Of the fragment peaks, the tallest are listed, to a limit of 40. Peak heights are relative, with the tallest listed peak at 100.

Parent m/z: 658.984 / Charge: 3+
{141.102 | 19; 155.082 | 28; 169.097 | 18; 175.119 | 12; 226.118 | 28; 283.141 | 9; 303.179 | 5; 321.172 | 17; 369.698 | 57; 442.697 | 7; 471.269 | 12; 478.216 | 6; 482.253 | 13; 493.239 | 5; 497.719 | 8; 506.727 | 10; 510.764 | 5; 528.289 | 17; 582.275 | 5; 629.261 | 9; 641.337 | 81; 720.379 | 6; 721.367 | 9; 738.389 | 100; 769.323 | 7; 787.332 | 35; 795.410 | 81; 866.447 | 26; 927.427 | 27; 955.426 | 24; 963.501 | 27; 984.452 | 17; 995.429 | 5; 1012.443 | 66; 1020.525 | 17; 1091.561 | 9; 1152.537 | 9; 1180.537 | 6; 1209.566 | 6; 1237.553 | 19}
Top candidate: NGDRGETGPAGPAGPP[+15.9949]GPAGAR
Probability: 90%
Competing matches: none close
Modifications: oxidation on P16 | Theoretical neutral mass: 1973.9304 Da | Intensity explained: 98% | Observed mass: 1973.930 Da | Residues the ladder does not order: N1-E6, T7-G8, P18-A19, G20-A21
Annotation: 141.102: int PA-CO, 155.082: int GP, 169.097: int PA, 175.119: y1+, 226.118: int GPA, 283.141: int GPAG, 303.179: y3+, 321.172: y7++, 369.698: y8++, 442.697: b9++, 471.269: y5+, 478.216: b10++, 482.253: y11++, 493.239: int PAGPP[+15.9949]G, 497.719: b11-H2O++, 506.727: b11++, 510.764: y12++, 528.289: y6+, 629.261: b6+, 641.337: y7+, 721.367: y8-NH3+, 738.389: y8+, 769.323: b8-H2O+, 787.332: b8+, 795.410: y9+, 866.447: y10+, 927.427: a10+, 955.426: b10+, 963.501: y11+, 984.452: a11+, 1012.443: b11+, 1020.525: y12+, 1091.561: y13+, 1152.537: a13+, 1180.537: b13+, 1209.566: a14+, 1237.553: b14+

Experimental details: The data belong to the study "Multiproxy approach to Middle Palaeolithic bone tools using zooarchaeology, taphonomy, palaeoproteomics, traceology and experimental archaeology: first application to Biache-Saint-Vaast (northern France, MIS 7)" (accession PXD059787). Digestion: trypsin. Fragmentation method: HCD.